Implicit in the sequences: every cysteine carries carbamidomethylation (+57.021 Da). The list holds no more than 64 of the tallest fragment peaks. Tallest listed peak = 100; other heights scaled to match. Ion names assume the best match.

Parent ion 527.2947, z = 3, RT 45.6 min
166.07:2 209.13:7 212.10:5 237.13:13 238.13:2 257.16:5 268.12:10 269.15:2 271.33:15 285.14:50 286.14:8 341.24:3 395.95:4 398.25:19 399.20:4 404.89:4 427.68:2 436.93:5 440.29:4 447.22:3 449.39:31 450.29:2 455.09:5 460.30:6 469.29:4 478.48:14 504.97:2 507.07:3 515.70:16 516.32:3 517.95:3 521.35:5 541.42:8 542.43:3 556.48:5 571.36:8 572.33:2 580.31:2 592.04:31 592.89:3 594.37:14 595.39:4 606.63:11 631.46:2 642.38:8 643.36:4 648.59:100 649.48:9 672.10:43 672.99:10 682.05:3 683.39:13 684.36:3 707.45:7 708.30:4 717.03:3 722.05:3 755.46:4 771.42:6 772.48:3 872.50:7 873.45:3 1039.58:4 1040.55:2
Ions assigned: 541.42 -> y4 | 271.33 -> y4++ | 449.39 -> y8++ | 507.07 -> y9++ +D | 556.48 -> y10++ +V | 592.04 -> y11++ +A | 648.59 -> y12++ +L | 717.03 -> y13++ +H | 478.48 -> y13+++ | 285.14 -> b2 +FH | 398.25 -> b3 +L | 469.29 -> b4 +A | 683.39 -> b6 +VD | 1039.58 -> b10 | 257.16 -> a2 | 399.20 -> b3 iso1 | 542.43 -> y4 iso1 | 684.36 -> b6 iso1 | 1040.55 -> b10 iso1
Putative IDs:
1. FHLAVDAGLDPIRR [99%]
PTMs: none | Elemental formula: C71H114N22O19 | Calculated monoisotopic mass: 1578.8631 Da | Matched intensity: 53% | Cleavages seen: 7 of 13 | Observed mass: 1578.862 Da | Stretches of unproven order: A7-D10, P11-R14

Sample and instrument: The sample was taken from Cutibacterium granulosum DSM 20700. Digest: trypsin. Fragment spectra were generated by CID and measured on Orbitrap Fusion Lumos. MS2 resolution: low (0.5 m/z tolerance).